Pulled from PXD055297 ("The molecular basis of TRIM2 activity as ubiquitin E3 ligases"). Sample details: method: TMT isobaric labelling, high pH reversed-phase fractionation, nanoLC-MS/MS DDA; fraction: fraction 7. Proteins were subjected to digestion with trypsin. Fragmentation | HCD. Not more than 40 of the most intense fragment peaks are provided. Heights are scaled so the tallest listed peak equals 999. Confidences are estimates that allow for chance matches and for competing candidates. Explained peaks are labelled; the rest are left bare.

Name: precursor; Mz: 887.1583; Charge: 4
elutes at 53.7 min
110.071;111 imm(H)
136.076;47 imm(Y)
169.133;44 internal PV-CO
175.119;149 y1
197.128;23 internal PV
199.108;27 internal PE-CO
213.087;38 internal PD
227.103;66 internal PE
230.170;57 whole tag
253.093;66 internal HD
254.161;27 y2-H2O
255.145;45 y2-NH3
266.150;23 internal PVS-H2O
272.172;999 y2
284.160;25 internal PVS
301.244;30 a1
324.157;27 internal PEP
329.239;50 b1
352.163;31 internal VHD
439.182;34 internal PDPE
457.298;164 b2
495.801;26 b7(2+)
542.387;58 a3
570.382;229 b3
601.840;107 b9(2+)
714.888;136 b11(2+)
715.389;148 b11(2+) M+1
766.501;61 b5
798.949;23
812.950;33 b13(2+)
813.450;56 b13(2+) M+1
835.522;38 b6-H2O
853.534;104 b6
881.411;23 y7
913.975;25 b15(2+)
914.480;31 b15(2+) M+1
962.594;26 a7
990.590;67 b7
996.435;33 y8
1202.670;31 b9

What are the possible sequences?
[TMT6plex]-VQIPVSHPDPEPVSDNEDDSYDEEVHDPR
Match confidence: 99%
Not ruled out: none

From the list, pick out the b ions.
b1, b2, b3, b5, b6, b7, b9, b11, b13 and b15.

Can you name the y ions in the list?
y1, y2, y7 and y8.

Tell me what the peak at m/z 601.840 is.
m/z 601.840 is b9(2+): the first 9 residues (VQIPVSHPD), charge 2+.

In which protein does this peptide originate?
Tight junction protein 1 (Tjp1, P39447, Mus musculus), residues 112 to 140.